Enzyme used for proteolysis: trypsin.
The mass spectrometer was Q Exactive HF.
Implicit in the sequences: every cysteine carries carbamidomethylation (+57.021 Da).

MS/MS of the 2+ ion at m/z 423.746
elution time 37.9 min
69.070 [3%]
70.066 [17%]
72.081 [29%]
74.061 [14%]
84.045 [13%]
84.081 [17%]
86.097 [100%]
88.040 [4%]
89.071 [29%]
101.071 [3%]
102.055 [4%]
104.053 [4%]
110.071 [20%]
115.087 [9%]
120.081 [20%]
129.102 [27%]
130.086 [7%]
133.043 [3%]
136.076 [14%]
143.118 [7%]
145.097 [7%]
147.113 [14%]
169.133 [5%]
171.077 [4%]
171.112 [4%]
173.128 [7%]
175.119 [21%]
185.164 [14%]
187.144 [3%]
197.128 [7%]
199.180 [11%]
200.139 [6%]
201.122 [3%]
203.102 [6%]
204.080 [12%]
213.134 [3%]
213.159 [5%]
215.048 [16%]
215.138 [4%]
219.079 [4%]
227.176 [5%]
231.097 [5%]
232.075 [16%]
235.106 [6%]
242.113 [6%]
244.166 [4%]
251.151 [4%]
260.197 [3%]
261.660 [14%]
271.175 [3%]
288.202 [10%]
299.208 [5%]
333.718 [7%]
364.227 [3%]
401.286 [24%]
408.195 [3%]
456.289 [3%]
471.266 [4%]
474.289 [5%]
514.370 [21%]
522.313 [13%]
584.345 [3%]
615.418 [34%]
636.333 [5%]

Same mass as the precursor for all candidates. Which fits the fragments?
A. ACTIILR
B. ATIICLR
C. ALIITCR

(A)

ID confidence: secure, 99%
Peak assignments:
74.061	immonium T
86.097	immonium L/I
133.043	immonium C(cam)
175.119	y1
204.080	a2
232.075	b2
271.175	y2-NH3
288.202	y2
299.208	y5-H2O(2+)
401.286	y3
514.370	y4
615.418	y5